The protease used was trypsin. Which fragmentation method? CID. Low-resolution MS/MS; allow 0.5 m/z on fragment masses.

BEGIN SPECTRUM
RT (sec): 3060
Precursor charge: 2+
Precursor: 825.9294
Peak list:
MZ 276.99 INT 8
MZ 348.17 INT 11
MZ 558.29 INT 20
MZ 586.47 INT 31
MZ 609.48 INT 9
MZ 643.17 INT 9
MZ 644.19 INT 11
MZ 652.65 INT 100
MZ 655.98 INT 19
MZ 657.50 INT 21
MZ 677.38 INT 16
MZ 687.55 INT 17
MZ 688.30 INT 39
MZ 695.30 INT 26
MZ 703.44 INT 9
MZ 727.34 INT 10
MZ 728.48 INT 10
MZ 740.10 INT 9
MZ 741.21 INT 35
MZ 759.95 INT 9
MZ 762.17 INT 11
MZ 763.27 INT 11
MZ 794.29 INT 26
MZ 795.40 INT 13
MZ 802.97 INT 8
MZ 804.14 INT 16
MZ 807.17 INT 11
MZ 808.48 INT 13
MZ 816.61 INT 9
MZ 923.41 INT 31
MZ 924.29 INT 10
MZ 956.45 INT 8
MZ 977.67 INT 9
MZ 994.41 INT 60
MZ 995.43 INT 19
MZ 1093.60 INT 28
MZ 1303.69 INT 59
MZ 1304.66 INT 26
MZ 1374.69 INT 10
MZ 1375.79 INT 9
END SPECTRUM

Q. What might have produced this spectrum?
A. YLAPLVAEVHPEQAN [0.99]

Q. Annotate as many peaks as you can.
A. 695.30 = y6; 794.29 = y7 +V; 923.41 = y8 +E; 994.41 = y9 +A; 1303.69 = y12 +PLV; 652.65 = y12++; 1374.69 = y13 +A; 688.30 = y13++; 348.17 = b3 +YLA; 657.50 = b6 +PLV; 956.45 = b9 +AEV; 759.95 = b14++; 677.38 = y6-H2O; 558.29 = b5 or y5; 1093.60 = b10 or y10; 795.40 = y7 iso1; 924.29 = y8 iso1; 995.43 = y9 iso1; 1304.66 = y12 iso1; 1375.79 = y13 iso1

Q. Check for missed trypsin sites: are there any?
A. Missed sites: 0.

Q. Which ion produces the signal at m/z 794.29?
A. m/z 794.29 = y7; the last 7 residues (VHPEQAN), charge 1+.

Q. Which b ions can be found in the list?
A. b3, b6, b9 and b14.